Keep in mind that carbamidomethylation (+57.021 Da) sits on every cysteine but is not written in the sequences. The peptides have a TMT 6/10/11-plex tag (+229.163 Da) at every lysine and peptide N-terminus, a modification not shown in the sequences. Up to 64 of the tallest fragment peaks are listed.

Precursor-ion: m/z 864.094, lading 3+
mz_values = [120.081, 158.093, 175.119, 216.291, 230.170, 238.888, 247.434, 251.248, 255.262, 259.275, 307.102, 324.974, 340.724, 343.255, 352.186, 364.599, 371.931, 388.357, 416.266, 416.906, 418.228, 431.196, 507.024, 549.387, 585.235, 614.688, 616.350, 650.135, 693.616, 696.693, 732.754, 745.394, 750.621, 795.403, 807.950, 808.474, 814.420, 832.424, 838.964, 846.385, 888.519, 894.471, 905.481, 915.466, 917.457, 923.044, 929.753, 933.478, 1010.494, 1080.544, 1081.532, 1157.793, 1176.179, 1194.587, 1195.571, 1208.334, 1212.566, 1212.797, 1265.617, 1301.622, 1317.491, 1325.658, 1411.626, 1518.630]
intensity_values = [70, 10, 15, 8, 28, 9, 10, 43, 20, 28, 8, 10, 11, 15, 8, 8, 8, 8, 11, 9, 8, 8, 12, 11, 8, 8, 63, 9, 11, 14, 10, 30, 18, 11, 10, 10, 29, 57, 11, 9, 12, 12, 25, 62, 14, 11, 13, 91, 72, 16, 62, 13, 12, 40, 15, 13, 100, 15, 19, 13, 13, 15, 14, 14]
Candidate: LGTDESTFNAIMASQSYEQLR
Assignment confidence: 99%
PTMs: only the fixed ones; Backbone bonds with an ion: 14 of 20; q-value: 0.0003; Protein's organism: Mytilus galloprovincialis; Neutral mass: 2589.260 Da; Residues whose order the peaks leave open: G2-D4, S14-Q15, S16-E18, Q19-L20
Ion assignments: 175.119 = y1 +R, 416.266 = y3 +QL, 795.403 = y6 +SYE, 1010.494 = y8 +SQ, 1081.532 = y9 +A, 1212.566 = y10 +M, 1325.658 = y11 +I, 343.255 = b1 +L, 616.350 = b4 +GTD, 745.394 = b5 +E, 832.424 = b6 +S, 933.478 = b7 +T, 1080.544 = b8 +F, 1194.587 = b9 +N, 1265.617 = b10 +A, 158.093 = y1-NH3, 814.420 = b6-H2O, 915.466 = b7-H2O, 905.481 = a7, 120.081 = Imm-F, 230.170 = whole tag

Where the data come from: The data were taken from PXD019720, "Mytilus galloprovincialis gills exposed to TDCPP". This sample is of Mytilus galloprovincialis origin. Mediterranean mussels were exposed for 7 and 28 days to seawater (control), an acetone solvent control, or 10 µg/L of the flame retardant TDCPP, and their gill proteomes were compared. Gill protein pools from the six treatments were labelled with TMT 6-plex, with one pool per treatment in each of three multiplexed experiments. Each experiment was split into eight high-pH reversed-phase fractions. Recorded for this sample: run type: fraction series; material: gills; mixed conditions: control, solvent control (acetone) and TDCPP 10 µg/L at 7 and 28 days; extract: high pH reversed-phase peptide fraction; fraction: fraction 5. Peptides were generated by digestion with trypsin. The instrument used was LTQ Orbitrap Elite.